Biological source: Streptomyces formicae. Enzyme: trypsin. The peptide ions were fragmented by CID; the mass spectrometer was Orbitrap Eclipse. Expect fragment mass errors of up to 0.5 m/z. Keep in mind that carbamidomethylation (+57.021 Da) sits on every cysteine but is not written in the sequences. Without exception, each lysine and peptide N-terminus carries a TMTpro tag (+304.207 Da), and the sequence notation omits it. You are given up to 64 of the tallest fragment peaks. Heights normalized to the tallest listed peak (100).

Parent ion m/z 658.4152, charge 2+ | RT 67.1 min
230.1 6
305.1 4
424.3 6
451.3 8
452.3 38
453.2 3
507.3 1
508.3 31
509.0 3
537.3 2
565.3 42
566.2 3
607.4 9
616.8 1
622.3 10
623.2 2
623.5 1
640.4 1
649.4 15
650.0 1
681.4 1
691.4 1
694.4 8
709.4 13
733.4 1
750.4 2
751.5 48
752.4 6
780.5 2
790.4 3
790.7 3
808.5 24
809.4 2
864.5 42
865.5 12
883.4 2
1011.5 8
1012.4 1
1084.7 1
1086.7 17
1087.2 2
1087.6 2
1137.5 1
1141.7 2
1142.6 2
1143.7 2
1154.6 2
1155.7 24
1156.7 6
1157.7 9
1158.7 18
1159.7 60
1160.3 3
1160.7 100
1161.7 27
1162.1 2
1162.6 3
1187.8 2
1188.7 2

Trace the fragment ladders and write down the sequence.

Charge 2+ and m/z 658.4152 put the neutral mass of the precursor at 1314.816 Da.

y ladder from the C-terminus, baseline water + proton = 19.018:
y1 451.3: +432.3 = K(+304.21)
y2 508.3: +57.0 = G
y3 607.4: +99.1 = V
y4 694.4: +87.0 = S
y5 751.5: +57.1 = G
y6 864.5: +113.0 = L/I
What is left from the last y ion to MH+: 451.3 = F with the terminal +304.21

For the b series, read from the N-terminus and start from a proton (1.007):
b1 452.3: +451.3 = F with the terminal +304.21
b2 565.3: +113.0 = L/I
b3 622.3: +57.0 = G
b4 709.4: +87.1 = S
b5 808.5: +99.1 = V
Delta (MH+ - H2O - last b): 489.3 = tentatively G + K(+304.21), order unknown

With a calculated mass of 1314.816 Da, FIGSVGK is the matched peptide. Note that the steps do not separate L from I.

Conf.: 99%
Fragment annotation:
| m/z | ion |
|---|---|
| 424.3 | a1 |
| 451.3 | y1 |
| 452.3 | b1 |
| 453.2 | b1+i |
| 508.3 | y2 |
| 537.3 | a2 |
| 565.3 | b2 |
| 566.2 | b2+i |
| 607.4 | y3 |
| 622.3 | b3 |
| 623.2 | b3+i |
| 649.4 | precursor-H2O^2 |
| 691.4 | b4-H2O |
| 694.4 | y4 |
| 709.4 | b4 |
| 733.4 | y5-H2O |
| 751.5 | y5 |
| 752.4 | y5+i |
| 780.5 | a5 |
| 790.4 | b5-H2O |
| 808.5 | b5 |
| 809.4 | b5+i |
| 864.5 | y6 |